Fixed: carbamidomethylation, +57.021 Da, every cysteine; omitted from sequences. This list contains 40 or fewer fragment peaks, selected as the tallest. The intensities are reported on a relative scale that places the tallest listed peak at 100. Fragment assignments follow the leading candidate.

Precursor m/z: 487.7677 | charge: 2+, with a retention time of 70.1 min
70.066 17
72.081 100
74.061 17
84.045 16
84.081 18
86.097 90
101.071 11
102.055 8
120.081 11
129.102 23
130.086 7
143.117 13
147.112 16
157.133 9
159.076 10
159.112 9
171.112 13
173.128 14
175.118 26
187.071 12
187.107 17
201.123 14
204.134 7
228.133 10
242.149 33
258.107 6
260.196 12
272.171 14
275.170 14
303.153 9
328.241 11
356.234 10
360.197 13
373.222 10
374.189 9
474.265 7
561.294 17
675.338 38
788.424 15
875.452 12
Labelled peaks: 175.118: y1 | 373.222: y3 | 474.265: y4 | 561.294: y5 | 675.338: y6 | 788.424: y7 | 875.452: y8 | 187.107: b2 | 159.112: a2 | 173.128: internal SI-CO | 201.123: internal SI | 228.133: internal IN | 70.066: immonium P | 72.081: immonium V | 74.061: immonium T | 86.097: immonium L/I
Possible identities:
1) VSINSTPTR (secure)
Mods: none | Theoretical neutral mass: 973.5193 Da | Precursor mass error: +1.6 ppm | Explained intensity: 58% | Bond coverage: 7 of 8 | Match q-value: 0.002 | Precursor neutral mass: 973.521 Da | Residues the ladder does not order: P7-T8

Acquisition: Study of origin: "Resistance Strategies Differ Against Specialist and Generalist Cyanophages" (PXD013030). Recorded for this sample: organism: Synechococcus; treatment: cyanophage infection. The proteins underwent trypsin digestion. The fragmentation method was HCD, and the measurements were made on Q Exactive.